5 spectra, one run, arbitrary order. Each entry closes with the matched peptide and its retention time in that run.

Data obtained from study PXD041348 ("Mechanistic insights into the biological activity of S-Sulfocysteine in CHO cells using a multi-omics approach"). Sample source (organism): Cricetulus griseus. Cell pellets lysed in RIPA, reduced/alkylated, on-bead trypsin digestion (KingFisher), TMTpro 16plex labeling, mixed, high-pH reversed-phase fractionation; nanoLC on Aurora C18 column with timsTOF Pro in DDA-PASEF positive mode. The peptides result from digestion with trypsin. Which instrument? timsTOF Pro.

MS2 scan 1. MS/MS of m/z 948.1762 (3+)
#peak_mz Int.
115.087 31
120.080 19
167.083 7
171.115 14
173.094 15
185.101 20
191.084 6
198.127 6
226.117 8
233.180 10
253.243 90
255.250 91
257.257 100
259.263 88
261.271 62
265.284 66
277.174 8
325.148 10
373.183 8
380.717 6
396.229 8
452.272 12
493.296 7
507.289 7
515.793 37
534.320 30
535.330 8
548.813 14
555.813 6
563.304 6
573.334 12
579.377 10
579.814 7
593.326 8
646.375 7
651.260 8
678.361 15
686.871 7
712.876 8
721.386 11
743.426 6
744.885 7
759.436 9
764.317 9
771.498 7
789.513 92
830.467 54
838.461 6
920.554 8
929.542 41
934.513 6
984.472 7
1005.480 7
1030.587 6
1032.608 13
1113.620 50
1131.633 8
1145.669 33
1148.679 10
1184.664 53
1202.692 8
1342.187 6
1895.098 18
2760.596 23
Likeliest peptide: (tmtpro)-TQPQAVTTASTC(cam)FPQMPLQK(tmtpro), 99%
Labelled peaks:
F immonium 120.080
y5-NH3²⁺ 452.272
b2 534.320
y7²⁺ 573.334
y2 579.377
b4 759.436
y4 789.513
b5 830.467
y5 920.554
b6 929.542
b7 1030.587
b8-H2O 1113.620
b8 1131.633
y7 1145.669
b9-H2O 1184.664
RT: 121.2 min

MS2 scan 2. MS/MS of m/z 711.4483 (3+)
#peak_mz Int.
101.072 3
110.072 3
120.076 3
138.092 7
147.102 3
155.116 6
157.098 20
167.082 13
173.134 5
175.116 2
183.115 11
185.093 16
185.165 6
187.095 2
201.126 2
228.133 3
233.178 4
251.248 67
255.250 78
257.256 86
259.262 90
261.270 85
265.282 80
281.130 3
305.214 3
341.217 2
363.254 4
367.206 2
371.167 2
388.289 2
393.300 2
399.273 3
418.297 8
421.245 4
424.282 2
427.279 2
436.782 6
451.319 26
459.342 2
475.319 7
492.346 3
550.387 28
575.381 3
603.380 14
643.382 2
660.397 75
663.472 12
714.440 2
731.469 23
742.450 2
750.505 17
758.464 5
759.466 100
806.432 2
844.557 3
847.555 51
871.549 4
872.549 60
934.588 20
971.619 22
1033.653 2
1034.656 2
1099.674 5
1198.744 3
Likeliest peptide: (tmtpro)-LGQGVLVQVSPSLVK(tmtpro), 99%
Labelled peaks:
Q immonium 101.072
GV internal 157.098
SP-H2O internal 167.082
SP internal 185.093
VQ internal 228.133
cleaved tag 305.214
LVQ internal 341.217
b1 418.297
y5²⁺ 424.282
y1 451.319
b2 475.319
y2 550.387
a3 575.381
b3 603.380
b4 660.397
y3 663.472
a5 731.469
y4 750.505
b5 759.466
a6 844.557
y5 847.555
b6 872.549
y6 934.588
b7 971.619
y7 1033.653
y7 isotope 1034.656
b8 1099.674
b9 1198.744
RT: 139.0 min

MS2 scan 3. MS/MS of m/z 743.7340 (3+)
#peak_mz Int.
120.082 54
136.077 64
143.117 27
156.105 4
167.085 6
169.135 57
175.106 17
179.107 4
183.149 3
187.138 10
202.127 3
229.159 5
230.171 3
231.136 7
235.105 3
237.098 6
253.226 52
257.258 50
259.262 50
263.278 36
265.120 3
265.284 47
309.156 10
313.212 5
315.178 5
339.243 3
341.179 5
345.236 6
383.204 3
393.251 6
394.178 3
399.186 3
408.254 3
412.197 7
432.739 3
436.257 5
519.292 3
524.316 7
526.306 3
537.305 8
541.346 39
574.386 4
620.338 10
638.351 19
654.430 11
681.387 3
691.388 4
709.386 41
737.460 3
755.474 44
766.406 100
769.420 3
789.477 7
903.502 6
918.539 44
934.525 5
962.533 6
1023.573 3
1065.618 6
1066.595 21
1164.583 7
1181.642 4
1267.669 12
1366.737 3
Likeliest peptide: (tmtpro)-MTTAGPVSDFYTLPVGIR, 99%
Labelled peaks:
F immonium 120.082
Y immonium 136.077
YT internal 265.120
PVSD internal 399.186
a1 408.254
b1 436.257
b2-H2O 519.292
y5-NH3 524.316
b2 537.305
y5 541.346
b3-H2O 620.338
b3 638.351
y6 654.430
b4-H2O 691.388
b4 709.386
y7-H2O 737.460
y7 755.474
b5 766.406
y8 918.539
b7 962.533
y9 1065.618
b9 1164.583
y11 1267.669
y12 1366.737
RT: 148.4 min

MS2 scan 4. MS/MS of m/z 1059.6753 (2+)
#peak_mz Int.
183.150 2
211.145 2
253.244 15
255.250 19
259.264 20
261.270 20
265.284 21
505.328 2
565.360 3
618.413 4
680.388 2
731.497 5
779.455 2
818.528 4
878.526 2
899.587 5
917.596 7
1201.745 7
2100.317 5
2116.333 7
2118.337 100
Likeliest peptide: (tmtpro)-SILLSVPLLVVDNK(tmtpro), 99%
Labelled peaks:
b2 505.328
y2 565.360
b3 618.413
y3 680.388
b4 731.497
y4 779.455
b5 818.528
y5 878.526
b6-H2O 899.587
b6 917.596
y8 1201.745
precursor 2118.337
RT: 170.9 min

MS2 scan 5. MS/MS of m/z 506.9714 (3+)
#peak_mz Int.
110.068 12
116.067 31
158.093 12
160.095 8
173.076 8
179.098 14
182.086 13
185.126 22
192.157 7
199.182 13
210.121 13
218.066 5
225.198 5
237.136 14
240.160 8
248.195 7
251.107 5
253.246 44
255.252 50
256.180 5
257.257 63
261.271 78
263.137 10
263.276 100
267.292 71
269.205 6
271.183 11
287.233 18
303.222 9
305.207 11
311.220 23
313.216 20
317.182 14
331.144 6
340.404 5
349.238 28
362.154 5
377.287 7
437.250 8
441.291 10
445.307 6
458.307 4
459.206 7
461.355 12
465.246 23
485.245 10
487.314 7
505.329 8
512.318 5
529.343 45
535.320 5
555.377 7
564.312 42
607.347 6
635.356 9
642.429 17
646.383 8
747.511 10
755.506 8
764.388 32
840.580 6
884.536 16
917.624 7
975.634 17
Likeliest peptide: (tmtpro)-C(cam)VAEIIAGLIR, 99%
Labelled peaks:
y1-NH3 158.093
a1 437.250
y4 458.307
b1 465.246
y5-NH3 512.318
y5 529.343
b2 564.312
a3 607.347
b3 635.356
y6 642.429
y7 755.506
b4 764.388
RT: 168.2 min